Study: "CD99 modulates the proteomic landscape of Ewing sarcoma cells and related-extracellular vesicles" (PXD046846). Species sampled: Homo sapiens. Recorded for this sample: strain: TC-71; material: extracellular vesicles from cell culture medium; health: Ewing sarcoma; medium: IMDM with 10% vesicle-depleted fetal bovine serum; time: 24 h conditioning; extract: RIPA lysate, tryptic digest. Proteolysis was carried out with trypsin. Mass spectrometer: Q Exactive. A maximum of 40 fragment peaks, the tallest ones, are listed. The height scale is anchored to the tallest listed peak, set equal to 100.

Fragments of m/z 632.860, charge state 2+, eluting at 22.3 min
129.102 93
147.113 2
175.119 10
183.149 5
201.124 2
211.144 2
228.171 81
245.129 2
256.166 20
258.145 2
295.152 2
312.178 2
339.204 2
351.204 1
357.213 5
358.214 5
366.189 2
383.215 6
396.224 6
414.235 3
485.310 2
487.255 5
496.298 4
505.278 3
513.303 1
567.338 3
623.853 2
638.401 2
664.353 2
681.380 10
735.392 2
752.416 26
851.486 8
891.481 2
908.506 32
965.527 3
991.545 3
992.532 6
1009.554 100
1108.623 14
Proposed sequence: [+57.0215]-VVTGVANALAHR 80%
Annotated peaks: 175.119 [y1], 312.178 [y2], 383.215 [y3], 496.298 [y4], 567.338 [y5], 681.380 [y6], 752.416 [y7], 851.486 [y8], 908.506 [y9], 1009.554 [y10], 505.278 [y10²⁺], 1108.623 [y11], 256.166 [b2], 357.213 [b3], 414.235 [b4], 513.303 [b5], 295.152 [y2-NH3], 366.189 [y3-NH3], 664.353 [y6-NH3], 735.392 [y7-NH3], 891.481 [y9-NH3], 991.545 [y10-H2O], 992.532 [y10-NH3], 339.204 [b3-H2O], 396.224 [b4-H2O], 129.102 [a1], 228.171 [a2], 485.310 [a5], 623.853 [prec-H2O²⁺], 201.124 [int. VT], 258.145 [int. VTG]